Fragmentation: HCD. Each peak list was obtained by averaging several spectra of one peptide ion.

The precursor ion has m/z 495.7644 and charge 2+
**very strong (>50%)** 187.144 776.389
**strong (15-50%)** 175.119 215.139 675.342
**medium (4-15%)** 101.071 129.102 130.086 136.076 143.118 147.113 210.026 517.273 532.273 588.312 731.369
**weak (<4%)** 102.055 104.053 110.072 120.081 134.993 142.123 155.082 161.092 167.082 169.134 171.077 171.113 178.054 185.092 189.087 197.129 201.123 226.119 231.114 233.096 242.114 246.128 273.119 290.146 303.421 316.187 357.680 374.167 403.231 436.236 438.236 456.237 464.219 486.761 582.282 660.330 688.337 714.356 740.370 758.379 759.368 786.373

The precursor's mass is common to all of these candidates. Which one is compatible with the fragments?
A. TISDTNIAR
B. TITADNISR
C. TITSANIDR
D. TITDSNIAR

Candidate C: TITSANIDR.

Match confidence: 99%
Ions assigned: 161.092 (int(TS-CO)), 171.077 (int(TS-H2O)), 175.119 (y1), 187.144 (a2), 189.087 (int(TS)), 197.129 (b2-H2O), 215.139 (b2), 273.119 (y2-NH3), 290.146 (y2), 316.187 (b3), 374.167 (int(TSAN)), 436.236 (y8-H2O++), 486.761 (parent-H2O++), 517.273 (y4), 675.342 (y6), 758.379 (y7-H2O), 759.368 (y7-NH3), 776.389 (y7)